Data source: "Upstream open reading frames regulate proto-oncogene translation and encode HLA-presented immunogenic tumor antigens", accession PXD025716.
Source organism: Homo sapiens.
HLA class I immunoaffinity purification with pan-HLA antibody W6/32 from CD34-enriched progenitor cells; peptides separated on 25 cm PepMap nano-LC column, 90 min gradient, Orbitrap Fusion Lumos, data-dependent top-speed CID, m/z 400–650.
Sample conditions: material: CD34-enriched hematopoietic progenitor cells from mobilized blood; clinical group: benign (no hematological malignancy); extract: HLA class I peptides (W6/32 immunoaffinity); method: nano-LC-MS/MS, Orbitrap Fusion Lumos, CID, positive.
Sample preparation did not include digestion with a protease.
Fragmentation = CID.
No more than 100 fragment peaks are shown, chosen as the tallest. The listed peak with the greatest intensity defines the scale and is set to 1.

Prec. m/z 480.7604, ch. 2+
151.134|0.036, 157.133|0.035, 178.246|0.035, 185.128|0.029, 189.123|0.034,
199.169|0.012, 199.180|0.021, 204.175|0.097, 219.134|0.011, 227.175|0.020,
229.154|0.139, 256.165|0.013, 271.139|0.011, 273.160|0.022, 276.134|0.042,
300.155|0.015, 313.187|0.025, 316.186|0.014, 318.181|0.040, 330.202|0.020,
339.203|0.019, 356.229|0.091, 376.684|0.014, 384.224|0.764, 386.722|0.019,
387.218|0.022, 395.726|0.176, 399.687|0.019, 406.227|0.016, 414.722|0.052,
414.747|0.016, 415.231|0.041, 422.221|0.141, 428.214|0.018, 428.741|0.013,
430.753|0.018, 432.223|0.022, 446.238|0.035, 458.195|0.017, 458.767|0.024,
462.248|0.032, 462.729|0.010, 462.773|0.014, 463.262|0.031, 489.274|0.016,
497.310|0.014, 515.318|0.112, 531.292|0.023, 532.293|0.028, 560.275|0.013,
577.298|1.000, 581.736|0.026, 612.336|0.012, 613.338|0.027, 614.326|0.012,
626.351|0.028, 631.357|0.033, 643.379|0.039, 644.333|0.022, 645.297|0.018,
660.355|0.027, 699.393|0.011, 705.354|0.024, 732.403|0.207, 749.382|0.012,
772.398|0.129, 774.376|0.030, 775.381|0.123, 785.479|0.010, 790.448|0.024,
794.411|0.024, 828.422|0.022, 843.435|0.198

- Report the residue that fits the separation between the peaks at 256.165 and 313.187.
  The step is 57.022; glycine (G) has residue mass 57.021 and matches it.

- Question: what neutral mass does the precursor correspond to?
  Subtract 1.00728 from the m/z and multiply the result by 2: 959.506 Da.

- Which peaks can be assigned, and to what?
  y2 +AV 189.123, y5 +PYQ 577.298, y7 +GA 705.354, b2 +AL 185.128, b3 +A 256.165, b4 +G 313.187, b5 +A 384.224, b8 +PYQ 772.398, b9 +A 843.435, y3-17 300.155, y5-17 560.275, b6-18 463.262, a2 157.133, a5 356.229

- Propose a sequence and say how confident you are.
  ALAGAPYQAV (99%)
Likely interfering peptide: GLFQGKTPL (2+, m/z 480.78): y2 229.154, b3 318.181, y3 330.202, b4 446.238, y5 515.318, b6 631.357, y6 643.379, b7 732.403, y7 790.448